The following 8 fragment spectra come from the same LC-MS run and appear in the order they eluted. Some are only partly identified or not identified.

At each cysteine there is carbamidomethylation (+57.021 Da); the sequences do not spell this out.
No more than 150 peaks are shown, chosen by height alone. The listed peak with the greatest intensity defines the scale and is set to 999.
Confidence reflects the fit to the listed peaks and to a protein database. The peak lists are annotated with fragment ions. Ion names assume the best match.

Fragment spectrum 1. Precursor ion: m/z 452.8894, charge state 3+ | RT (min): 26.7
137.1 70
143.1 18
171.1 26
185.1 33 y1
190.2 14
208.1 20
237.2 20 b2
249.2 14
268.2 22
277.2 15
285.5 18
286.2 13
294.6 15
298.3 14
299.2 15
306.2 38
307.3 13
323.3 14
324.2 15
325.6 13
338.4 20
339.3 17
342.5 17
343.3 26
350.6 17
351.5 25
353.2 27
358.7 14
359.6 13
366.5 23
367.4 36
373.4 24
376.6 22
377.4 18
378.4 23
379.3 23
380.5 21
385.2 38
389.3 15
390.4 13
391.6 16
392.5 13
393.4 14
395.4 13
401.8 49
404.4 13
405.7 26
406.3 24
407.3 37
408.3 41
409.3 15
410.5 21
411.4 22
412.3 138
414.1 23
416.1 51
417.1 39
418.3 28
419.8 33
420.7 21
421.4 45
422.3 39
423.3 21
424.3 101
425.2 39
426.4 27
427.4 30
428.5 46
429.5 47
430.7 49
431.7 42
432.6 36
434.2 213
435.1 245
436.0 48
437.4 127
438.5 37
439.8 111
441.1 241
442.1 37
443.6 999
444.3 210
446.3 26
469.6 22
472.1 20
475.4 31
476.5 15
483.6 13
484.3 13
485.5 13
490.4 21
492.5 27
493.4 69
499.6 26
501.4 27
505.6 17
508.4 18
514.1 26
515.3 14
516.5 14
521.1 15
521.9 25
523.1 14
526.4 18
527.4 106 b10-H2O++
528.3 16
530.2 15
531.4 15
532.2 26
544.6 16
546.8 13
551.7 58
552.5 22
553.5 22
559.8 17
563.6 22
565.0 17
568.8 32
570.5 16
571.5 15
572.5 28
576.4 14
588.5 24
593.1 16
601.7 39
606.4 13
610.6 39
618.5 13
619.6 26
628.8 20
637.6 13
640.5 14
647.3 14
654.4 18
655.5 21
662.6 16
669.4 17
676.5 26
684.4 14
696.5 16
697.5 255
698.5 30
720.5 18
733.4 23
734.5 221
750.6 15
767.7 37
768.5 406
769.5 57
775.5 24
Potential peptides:
1. HVPSSFNSQSTR[+10.0083] - leaning, 65%

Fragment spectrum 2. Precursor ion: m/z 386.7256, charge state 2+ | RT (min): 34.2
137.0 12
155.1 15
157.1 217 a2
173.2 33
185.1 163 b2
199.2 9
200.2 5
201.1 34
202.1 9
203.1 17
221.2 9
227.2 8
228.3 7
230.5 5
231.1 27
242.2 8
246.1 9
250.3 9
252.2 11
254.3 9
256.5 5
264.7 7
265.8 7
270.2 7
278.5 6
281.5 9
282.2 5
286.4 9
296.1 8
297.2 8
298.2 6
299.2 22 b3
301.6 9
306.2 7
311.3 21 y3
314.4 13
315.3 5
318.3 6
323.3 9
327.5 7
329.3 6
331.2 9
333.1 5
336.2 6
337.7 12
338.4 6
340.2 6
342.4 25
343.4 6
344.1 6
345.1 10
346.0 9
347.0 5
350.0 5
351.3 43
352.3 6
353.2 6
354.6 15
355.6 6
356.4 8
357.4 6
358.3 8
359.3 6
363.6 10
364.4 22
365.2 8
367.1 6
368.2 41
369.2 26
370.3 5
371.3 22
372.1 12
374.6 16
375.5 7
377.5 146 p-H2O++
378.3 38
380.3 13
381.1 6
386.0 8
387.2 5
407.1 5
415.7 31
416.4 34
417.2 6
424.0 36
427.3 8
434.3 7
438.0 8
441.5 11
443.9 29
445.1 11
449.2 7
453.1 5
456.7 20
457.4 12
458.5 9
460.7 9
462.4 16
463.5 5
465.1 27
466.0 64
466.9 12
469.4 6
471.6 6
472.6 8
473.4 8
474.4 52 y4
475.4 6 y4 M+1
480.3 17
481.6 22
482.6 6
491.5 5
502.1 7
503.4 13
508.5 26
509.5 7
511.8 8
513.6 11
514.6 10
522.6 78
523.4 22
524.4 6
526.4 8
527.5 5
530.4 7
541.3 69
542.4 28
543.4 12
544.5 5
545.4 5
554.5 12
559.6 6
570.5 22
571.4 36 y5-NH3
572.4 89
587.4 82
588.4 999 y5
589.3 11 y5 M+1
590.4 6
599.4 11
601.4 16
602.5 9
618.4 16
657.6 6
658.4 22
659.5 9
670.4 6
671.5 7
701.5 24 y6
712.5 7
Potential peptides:
1. AINYGVK[+8.0142] - confident, 99%
Elemental formula: C29[13C]6H57N7[15N]2O10

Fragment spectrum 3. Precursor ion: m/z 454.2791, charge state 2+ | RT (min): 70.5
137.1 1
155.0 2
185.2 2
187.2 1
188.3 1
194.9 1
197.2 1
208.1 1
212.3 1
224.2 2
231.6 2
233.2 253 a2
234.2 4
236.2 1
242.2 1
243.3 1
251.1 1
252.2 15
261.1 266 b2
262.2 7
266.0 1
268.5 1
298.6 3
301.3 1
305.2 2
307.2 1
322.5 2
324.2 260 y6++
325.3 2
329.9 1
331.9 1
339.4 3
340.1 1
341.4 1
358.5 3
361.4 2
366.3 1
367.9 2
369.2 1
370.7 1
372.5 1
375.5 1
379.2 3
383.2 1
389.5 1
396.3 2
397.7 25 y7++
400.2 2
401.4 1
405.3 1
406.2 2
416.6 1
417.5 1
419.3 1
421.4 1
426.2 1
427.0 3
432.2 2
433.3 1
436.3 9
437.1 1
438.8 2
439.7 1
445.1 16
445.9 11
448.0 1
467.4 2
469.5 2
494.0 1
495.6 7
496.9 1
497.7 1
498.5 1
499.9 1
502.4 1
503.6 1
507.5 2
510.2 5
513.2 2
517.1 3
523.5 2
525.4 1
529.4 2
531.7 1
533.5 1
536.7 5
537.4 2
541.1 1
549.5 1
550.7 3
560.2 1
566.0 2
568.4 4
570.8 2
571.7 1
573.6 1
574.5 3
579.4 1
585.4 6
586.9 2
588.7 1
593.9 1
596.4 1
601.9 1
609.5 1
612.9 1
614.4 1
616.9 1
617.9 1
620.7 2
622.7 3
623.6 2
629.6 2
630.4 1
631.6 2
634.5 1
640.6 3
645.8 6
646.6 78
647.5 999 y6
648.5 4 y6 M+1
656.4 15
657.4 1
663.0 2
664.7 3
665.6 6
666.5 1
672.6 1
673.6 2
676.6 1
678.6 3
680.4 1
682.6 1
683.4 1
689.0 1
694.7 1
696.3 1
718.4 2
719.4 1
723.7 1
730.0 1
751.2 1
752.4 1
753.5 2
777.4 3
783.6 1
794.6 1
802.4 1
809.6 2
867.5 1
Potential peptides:
1. LFPNIAPK[+8.0142] - leaning, 80%

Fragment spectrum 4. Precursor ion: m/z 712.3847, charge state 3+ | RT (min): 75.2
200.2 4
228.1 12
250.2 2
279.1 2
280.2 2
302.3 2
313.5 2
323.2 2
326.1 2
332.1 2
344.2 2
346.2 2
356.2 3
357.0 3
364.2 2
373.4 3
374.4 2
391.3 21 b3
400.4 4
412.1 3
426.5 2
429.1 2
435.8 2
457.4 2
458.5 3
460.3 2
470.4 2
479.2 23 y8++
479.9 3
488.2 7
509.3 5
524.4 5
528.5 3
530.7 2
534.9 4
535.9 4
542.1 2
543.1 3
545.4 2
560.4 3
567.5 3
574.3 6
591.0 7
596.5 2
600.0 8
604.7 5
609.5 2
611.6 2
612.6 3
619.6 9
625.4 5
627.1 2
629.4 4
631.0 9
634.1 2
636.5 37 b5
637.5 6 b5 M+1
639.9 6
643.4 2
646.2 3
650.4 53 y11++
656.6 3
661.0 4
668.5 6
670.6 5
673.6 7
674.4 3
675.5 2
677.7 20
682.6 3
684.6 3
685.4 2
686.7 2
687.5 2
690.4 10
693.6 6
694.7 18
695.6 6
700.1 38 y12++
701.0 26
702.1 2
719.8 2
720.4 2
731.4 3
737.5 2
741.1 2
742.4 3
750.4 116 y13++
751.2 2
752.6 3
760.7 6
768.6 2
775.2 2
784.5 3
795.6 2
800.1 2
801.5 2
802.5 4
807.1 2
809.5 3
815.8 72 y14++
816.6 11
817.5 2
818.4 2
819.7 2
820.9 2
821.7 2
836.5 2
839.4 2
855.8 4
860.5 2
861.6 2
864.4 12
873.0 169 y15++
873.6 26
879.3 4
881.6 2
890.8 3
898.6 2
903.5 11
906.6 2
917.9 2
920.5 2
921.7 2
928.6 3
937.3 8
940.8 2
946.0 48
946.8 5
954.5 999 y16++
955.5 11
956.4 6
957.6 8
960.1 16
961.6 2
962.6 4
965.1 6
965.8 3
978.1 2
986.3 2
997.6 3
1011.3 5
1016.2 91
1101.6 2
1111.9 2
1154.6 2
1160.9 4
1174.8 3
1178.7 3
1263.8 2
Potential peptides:
1. NIYNMTVTQIPTNK[+8.0142]PVQR[+10.0083] - fairly confident, 90%
Elemental formula: C80[13C]12H153N21[15N]6O28S

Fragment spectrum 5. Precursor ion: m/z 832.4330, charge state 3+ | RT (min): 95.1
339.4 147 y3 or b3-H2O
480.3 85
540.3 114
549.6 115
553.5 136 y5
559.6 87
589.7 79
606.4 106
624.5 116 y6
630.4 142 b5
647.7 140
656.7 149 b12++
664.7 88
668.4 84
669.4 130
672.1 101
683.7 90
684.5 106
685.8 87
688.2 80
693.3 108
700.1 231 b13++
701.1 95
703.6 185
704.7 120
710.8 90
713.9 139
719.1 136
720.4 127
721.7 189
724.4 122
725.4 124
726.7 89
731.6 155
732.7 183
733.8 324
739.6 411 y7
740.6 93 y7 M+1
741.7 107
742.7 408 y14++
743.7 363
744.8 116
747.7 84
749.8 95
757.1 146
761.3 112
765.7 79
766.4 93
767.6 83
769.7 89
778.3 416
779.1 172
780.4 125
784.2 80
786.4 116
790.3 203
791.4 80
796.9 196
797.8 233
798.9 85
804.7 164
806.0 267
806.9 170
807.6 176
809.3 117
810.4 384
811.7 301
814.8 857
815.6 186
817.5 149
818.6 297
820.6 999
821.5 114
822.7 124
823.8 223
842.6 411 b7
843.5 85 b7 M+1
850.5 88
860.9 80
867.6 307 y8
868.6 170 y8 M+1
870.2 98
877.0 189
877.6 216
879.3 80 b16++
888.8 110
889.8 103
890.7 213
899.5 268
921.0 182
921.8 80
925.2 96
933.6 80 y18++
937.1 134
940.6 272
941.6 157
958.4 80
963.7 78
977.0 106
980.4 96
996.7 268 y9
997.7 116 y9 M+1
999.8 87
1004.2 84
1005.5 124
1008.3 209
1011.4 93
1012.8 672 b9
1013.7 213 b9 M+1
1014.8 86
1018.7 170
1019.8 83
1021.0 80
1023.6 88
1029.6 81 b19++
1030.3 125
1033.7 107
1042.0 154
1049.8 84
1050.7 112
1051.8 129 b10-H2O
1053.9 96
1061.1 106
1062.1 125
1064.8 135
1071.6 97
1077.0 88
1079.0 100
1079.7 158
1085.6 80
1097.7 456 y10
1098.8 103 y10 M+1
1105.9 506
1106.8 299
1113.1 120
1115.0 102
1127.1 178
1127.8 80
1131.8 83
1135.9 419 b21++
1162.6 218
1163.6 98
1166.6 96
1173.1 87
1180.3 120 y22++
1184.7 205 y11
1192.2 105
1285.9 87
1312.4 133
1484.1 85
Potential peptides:
1. K[+8.0142]GYCLLVGIGQNSTEQDADVIAK[+8.0142] - confident, 99%
Elemental formula: C94[13C]12H175N25[15N]4O37S

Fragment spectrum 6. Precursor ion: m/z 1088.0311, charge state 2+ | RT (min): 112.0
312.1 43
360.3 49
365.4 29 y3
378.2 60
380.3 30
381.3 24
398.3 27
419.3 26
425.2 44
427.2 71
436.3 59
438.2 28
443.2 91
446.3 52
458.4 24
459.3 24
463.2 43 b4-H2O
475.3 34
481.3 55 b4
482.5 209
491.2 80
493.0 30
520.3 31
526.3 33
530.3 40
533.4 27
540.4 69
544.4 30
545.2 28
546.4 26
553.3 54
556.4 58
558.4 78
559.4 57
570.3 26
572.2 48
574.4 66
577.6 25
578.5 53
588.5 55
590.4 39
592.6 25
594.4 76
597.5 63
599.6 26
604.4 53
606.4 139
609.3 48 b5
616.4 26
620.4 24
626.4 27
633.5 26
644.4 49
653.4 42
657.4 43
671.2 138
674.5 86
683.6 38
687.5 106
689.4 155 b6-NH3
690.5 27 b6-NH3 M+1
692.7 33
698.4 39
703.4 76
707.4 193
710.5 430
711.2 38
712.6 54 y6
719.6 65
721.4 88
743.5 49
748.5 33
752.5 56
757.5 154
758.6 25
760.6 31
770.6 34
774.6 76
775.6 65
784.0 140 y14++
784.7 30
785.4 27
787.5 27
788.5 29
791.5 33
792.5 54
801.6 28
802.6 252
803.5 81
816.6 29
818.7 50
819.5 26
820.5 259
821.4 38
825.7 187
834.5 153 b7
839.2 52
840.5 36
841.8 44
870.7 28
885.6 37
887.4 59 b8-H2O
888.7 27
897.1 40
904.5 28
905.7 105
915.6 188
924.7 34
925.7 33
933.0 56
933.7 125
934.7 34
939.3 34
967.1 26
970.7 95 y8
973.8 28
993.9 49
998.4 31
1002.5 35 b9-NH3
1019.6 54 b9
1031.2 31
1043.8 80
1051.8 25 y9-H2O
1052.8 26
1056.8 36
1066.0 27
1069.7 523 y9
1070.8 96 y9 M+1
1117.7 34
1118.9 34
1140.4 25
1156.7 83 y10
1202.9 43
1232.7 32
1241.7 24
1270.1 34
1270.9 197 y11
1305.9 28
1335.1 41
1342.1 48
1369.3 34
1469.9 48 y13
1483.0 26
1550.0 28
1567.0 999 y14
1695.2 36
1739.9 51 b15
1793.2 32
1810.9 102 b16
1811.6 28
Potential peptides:
1. GMYEQPQANSVEEYLAPLK[+8.0142] - confident, 99%
Elemental formula: C90[13C]6H147N21[15N]2O32S

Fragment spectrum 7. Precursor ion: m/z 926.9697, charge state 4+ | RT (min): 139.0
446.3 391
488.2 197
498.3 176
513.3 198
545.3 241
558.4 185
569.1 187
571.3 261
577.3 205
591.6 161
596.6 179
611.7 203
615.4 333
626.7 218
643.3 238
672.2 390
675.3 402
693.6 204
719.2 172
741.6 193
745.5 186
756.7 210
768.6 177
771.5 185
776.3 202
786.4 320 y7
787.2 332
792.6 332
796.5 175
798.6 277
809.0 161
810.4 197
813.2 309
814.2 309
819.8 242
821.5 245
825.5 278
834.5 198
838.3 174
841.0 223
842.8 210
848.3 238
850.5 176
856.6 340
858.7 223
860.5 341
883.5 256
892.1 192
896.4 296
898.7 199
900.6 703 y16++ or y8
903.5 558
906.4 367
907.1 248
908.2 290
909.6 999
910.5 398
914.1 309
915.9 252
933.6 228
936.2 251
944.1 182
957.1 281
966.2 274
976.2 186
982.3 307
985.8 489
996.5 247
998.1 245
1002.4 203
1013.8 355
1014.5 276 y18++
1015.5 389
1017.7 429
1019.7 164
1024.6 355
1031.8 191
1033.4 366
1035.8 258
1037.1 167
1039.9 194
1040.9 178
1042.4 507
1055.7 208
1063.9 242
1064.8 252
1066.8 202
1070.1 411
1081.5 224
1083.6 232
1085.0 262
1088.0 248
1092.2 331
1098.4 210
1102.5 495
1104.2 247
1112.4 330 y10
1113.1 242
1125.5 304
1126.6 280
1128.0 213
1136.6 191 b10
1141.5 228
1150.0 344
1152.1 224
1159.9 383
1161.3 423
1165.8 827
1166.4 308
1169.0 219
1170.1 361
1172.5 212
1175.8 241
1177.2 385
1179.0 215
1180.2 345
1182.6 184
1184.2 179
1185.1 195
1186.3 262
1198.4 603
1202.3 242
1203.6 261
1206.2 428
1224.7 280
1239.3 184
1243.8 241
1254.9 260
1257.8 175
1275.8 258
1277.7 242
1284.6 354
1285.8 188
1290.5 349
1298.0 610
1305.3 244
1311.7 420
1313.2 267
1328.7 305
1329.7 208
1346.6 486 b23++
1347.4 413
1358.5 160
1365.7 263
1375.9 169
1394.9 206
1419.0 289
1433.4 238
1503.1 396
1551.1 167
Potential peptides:
1. LLEQLNQPEAHLYQIDVQSDEEVINGFEQIGK[+8.0142] - fairly confident, 90%
Elemental formula: C157[13C]6H254N40[15N]2O56

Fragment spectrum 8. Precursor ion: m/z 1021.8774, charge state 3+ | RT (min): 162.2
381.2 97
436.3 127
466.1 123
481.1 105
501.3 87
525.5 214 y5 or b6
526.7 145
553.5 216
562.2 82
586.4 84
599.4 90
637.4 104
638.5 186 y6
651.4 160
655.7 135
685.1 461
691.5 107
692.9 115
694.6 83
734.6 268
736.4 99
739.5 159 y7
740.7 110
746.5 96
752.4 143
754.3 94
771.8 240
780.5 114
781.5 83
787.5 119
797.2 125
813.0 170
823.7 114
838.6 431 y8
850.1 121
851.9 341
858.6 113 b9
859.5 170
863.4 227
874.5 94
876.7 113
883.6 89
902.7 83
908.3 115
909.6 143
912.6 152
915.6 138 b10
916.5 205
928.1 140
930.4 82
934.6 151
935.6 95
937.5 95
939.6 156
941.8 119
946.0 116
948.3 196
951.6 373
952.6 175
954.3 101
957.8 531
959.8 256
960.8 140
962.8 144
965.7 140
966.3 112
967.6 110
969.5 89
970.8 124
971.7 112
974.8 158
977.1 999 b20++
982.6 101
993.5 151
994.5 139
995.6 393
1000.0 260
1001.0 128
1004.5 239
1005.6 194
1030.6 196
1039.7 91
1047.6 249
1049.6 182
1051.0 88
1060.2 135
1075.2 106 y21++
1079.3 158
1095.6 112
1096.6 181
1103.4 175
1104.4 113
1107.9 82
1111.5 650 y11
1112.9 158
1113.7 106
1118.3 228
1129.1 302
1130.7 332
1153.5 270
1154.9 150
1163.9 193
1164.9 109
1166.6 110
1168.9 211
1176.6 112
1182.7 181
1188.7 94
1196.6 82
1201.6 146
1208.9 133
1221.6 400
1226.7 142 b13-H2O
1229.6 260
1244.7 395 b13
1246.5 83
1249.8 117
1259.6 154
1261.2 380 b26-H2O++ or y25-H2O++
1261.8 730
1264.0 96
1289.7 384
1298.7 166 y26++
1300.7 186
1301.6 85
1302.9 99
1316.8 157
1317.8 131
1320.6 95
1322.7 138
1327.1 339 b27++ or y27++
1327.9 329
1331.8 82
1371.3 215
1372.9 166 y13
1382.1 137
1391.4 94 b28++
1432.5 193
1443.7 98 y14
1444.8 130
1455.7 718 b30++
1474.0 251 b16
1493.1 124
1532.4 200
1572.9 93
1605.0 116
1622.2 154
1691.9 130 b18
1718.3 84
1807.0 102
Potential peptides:
1. LVVVGGGYIGSELGTAFANFGSEVTILEGAK[+8.0142] - fairly confident, 90%
Elemental formula: C133[13C]6H219N31[15N]2O44

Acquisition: The sample was taken from Staphylococcus aureus subsp. aureus str. Newman. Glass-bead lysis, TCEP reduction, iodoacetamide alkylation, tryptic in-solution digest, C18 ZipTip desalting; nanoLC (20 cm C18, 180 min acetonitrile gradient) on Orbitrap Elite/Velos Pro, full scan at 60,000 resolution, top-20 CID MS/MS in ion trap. Protease used: trypsin. The data were collected using CID fragmentation. Fragment tolerance: 0.5 m/z.